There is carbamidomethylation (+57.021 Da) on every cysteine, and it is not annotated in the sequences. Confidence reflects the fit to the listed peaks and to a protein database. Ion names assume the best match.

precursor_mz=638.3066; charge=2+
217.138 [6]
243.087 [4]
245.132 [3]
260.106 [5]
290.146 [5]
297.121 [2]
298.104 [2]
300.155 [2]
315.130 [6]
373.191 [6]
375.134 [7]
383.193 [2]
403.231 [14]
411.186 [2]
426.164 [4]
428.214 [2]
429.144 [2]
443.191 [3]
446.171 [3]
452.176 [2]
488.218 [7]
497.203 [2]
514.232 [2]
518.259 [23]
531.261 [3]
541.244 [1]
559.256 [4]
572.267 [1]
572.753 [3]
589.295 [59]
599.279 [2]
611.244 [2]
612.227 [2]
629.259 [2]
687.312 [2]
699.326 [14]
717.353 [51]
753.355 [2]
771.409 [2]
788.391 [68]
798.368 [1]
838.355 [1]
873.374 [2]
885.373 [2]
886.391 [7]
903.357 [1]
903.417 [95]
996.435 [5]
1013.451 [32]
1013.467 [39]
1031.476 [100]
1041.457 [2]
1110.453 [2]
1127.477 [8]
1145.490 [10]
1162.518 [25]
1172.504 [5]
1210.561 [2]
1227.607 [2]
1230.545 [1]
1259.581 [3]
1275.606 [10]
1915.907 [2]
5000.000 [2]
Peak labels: 217.138 = a2; 245.132 = b2; 260.106 = int MQ; 290.146 = y2; 300.155 = int ADI; 315.130 = int QDA; 373.191 = b3; 375.134 = int MQD; 403.231 = y3; 428.214 = int QADI; 443.191 = int QDAQ; 446.171 = int MQDA; 488.218 = b4; 518.259 = y4; 531.261 = a5; 541.244 = b5-18; 559.256 = b5; 572.267 = y5-17; 572.753 = y10-18^2; 589.295 = y5; 687.312 = b6; 717.353 = y6; 788.391 = y7; 873.374 = b8; 886.391 = y8-17; 903.417 = y8; 1013.467 = y9-18; 1031.476 = y9; 1145.490 = y10-17; 1162.518 = y10; 1275.606 = parent
Match: LMQDAQADIDR
Confidence: almost certain, 99%
Also possible: -
Modified residues: none | Monoisotopic mass: 1274.5925 Da | Error: +4.8 ppm | Intensity explained: 83% | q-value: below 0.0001 | Neutral mass: 1274.599 Da | Order taken from the database: D10-R11

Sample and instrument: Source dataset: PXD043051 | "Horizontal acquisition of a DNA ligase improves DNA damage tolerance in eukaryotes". The sample under study is from Adineta vaga. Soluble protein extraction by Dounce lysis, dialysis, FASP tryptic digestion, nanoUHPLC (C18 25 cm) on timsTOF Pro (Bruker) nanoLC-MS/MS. Conditions of this sample: material: whole animal soluble protein extract. Enzyme used for proteolysis: trypsin. MS instrument: timsTOF Pro.